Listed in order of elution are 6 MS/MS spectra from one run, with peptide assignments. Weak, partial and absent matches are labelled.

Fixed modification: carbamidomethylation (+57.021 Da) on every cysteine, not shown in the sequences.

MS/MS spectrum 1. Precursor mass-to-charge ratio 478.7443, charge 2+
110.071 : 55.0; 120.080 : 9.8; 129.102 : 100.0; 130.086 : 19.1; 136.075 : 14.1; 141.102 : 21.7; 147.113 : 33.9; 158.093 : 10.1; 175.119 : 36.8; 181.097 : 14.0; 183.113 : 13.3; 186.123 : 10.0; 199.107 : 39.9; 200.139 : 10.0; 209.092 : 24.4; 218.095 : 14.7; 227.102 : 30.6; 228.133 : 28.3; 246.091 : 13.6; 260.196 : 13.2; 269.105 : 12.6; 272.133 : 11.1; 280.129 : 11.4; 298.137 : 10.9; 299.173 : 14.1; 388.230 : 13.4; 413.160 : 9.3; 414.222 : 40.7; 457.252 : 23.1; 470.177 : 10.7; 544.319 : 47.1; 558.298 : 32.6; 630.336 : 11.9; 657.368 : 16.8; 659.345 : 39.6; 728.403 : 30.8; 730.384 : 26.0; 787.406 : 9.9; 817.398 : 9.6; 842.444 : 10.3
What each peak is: none
Peptide: none found
Neutral mass: 955.474 Da

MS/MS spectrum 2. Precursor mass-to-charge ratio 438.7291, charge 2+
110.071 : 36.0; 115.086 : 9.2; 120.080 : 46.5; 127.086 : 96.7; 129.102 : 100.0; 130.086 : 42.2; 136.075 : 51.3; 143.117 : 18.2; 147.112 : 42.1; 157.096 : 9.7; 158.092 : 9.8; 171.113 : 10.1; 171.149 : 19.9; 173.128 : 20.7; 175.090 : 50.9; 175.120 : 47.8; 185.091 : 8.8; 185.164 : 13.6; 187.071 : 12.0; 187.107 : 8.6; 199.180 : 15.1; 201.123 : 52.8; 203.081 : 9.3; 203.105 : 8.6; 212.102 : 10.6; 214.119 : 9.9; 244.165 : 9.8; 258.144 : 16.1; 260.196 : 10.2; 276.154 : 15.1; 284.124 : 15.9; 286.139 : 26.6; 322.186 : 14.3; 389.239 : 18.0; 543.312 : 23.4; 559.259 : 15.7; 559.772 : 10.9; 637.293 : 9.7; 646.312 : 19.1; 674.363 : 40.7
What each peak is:
129.102 y1-H2O
130.086 y1-NH3
147.112 y1
175.090 a2
203.081 b2
258.144 y2-H2O
276.154 y2
286.139 internal DAV
389.239 y3
674.363 y6
Peptide: AMDAVLEK 75%
Neutral mass: 875.444 Da

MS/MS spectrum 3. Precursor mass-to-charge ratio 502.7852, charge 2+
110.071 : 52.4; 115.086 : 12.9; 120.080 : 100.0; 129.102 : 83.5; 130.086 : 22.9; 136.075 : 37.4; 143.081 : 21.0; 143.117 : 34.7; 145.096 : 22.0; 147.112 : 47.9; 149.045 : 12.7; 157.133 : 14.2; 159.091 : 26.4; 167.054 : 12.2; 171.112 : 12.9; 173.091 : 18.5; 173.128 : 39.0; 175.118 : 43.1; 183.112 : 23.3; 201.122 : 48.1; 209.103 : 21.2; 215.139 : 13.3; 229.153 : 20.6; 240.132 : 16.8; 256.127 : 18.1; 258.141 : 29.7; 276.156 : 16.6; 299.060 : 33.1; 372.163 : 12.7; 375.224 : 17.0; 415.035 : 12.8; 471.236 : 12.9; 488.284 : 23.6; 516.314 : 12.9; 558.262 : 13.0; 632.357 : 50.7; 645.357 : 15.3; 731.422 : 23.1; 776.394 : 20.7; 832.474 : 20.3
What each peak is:
129.102 y1-H2O
130.086 y1-NH3
145.096 a2
147.112 y1
173.091 b2
256.127 b3-H2O
375.224 y3
632.357 y6
731.422 y7
832.474 y8
Peptide: ATTVGSLLDK 90%
Theoretical neutral mass: 1003.5550 Da; Backbone bonds with an ion: 5 of 9; Neutral mass: 1003.556 Da; Order not fixed by the main ion series: A1-T2, G5-L7, L8-D9
Apparently also in the isolation window: HAYVSFDTVAAAQK [z=3] - b2 209.103, b3 372.163, b4 471.236, y5 488.284, b5 558.262

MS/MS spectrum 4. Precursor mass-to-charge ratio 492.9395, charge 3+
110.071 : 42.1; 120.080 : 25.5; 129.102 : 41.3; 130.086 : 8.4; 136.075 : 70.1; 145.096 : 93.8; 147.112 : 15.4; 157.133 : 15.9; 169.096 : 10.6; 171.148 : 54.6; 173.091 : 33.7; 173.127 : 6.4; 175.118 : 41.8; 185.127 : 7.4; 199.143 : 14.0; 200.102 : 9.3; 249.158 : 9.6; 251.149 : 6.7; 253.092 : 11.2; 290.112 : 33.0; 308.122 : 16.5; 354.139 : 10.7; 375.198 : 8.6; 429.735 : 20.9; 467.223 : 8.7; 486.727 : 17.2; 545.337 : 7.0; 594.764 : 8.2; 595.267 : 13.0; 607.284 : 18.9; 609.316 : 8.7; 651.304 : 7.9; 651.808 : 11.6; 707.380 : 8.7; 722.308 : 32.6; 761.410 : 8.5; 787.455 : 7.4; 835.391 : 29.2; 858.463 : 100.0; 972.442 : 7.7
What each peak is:
136.075 Y immonium
171.148 a2
175.118 y1
199.143 b2
290.112 internal GSY-H2O
308.122 internal GSY
429.735 y7(2+)
545.337 y4
761.410 y6
858.463 y7
Peptide: VVGSYIPTDELKR 90%
Theoretical neutral mass: 1475.7984 Da; Backbone bonds with an ion: 5 of 12; Neutral mass: 1475.797 Da; Order not fixed by the main ion series: G3-I6, T8-D9, E10-K12
Apparently also in the isolation window: TALTDHLDTMAER [z=3] - b2 173.091, y3 375.198, y5 607.284, y6 722.308, y7 835.391

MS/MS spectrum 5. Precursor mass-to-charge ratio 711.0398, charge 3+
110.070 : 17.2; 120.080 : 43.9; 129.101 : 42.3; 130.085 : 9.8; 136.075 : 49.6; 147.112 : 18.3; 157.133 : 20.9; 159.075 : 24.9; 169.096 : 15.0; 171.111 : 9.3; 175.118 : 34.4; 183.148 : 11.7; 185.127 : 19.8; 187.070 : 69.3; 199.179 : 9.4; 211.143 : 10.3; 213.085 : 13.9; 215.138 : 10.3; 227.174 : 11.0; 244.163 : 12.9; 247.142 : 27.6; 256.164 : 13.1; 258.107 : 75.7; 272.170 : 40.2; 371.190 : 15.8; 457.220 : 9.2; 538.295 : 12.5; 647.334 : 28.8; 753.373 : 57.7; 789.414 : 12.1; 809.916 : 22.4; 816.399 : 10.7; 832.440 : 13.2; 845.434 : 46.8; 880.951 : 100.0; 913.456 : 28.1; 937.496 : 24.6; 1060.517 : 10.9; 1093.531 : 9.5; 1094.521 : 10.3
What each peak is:
120.080 F immonium
136.075 Y immonium
157.133 internal AI-CO
159.075 a2
171.111 internal VA
175.118 y1
183.148 internal LP-CO
185.127 internal AI
187.070 b2
211.143 internal LP
213.085 internal PD
247.142 internal FV
256.164 internal AAI
258.107 b3
371.190 b4
647.334 y11(2+)
753.373 y13(2+)
789.414 y7
809.916 y14(2+)
845.434 y15(2+)
880.951 y16(2+)
937.496 y17(2+)
Peptide: DAAIAALPDANRYPFVAAER 90%
Theoretical neutral mass: 2130.0858 Da; Backbone bonds with an ion: 9 of 19; Neutral mass: 2130.098 Da; Order not fixed by the main ion series: D1-A2, P8-D9, A10-Y13, P14-E19

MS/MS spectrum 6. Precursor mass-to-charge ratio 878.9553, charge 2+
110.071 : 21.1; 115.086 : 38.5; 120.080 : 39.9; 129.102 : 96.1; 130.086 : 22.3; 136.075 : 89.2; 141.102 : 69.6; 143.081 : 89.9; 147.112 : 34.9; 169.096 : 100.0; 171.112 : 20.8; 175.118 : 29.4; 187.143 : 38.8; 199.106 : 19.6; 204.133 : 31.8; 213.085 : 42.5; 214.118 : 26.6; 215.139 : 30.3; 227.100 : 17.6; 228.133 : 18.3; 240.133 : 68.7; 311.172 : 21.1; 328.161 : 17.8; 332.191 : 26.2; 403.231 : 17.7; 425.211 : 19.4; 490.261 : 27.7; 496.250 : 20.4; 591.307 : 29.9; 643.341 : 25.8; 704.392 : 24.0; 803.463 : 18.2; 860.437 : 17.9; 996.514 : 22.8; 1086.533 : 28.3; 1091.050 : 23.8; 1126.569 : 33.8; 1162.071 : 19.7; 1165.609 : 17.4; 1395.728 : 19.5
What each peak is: none
Peptide: not identified
Neutral mass: 1755.896 Da

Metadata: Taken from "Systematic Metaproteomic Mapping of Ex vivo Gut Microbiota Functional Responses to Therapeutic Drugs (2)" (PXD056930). The study tests how 312 therapeutic compounds affect the metaproteomes of six ex vivo cultured human gut microbiota, looking at functional redundancy and antimicrobial resistance proteins. This deposit holds two label-free runs from the drug-screen plates. Ex vivo fecal microbiota cultured with drugs; proteins trypsin-digested; label-free nanoLC-MS/MS on C18 tip column, 1 h gradient, Orbitrap Exploris 480, DDA top-15 HCD. Conditions of this sample: organism: human gut metagenome; material: feces (ex vivo cultured gut microbiota). Peptides were produced with trypsin as the protease. Acquired on Orbitrap Exploris 480 with HCD.